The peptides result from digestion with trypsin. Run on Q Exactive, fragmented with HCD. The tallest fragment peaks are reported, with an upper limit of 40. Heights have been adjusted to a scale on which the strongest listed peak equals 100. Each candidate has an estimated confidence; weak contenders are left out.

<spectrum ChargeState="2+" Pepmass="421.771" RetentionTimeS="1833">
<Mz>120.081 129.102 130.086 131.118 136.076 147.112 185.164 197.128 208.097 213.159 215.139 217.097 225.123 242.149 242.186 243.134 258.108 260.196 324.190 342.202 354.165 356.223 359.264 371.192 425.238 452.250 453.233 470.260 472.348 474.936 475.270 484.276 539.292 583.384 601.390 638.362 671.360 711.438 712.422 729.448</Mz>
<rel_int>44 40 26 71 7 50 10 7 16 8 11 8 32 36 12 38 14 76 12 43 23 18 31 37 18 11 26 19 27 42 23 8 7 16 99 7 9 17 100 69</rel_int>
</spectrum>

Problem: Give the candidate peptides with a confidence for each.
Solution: LQELVLK [99%]

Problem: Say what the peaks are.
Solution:
y1-H2O: 129.10
y1-NH3: 130.09
y1: 147.11
internal-LV-CO: 185.16
internal-LV: 213.16
internal-EL-CO: 215.14
b2-NH3: 225.12
b2: 242.15
y2-H2O: 242.19
internal-EL: 243.13
internal-QE: 258.11
y2: 260.20
internal-ELV-H2O: 324.19
internal-ELV: 342.20
b3-NH3: 354.17
y6-H2O^2: 356.22
y3: 359.26
b3: 371.19
internal-QELV: 470.26
y4: 472.35
b4: 484.28
y5-H2O: 583.38
y5: 601.39
y6-H2O: 711.44
y6-NH3: 712.42
y6: 729.45

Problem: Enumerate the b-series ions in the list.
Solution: b2, b3 and b4.

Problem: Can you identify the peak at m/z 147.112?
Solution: m/z 147.112 = y1; the last residue (K), charge 1+.

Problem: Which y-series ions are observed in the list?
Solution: y1, y2, y3, y4, y5 and y6.